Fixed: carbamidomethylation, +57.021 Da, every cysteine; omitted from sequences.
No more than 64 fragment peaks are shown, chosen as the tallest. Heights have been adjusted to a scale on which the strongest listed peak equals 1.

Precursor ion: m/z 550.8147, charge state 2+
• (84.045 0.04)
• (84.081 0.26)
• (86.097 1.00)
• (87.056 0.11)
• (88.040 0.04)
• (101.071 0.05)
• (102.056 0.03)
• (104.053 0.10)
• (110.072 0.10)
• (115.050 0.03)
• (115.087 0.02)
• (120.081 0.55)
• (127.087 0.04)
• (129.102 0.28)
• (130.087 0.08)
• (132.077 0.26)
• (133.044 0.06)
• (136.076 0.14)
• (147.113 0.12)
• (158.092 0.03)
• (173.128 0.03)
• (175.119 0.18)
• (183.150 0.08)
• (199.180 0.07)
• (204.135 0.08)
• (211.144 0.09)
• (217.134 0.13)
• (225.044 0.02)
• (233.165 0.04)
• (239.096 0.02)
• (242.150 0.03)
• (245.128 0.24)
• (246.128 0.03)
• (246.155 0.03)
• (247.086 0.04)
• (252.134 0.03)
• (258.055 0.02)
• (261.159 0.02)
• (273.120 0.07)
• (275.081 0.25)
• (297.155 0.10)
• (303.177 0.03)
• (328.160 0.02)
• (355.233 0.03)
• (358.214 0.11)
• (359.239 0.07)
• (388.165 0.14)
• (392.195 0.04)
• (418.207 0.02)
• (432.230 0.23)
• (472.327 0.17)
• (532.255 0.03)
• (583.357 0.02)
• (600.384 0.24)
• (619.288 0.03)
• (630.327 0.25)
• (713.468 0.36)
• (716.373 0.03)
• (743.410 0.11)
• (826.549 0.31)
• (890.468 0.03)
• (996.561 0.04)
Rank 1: NCLLQILAR
How sure: confident
Competing matches: nothing close
Modified residues: only the fixed ones | Molecular formula: C47H85N15O13S | Calculated mass: 1099.6172 Da | Mass error: -2.1 ppm | Backbone bonds with an ion: 7 of 8 | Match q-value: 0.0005 | From protein: PH domain-containing protein (DPMN_073221, A0A9D4HCZ6) | Protein positions: 78-86 | Organism: Dreissena polymorpha | Stretches of unproven order: N1-C2
Marked peaks: imm Q-NH3 84.045, imm L/I 86.097, a1 87.056, imm Q 101.071, imm C(cam) 133.044, y1-NH3 158.092, y1 175.119, internal-LQ 242.150, y2 246.155, a2 247.086, b2-NH3 258.055, b2 275.081, internal-LLQ 355.233, y3 359.239, b3 388.165, y4 472.327, y5-NH3 583.357, y5 600.384, y6 713.468, y7 826.549

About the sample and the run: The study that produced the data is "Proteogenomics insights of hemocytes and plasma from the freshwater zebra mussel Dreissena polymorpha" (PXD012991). The analysed material came from Dreissena polymorpha. Proteolytic enzyme: trypsin. Acquisition instrument: Q Exactive.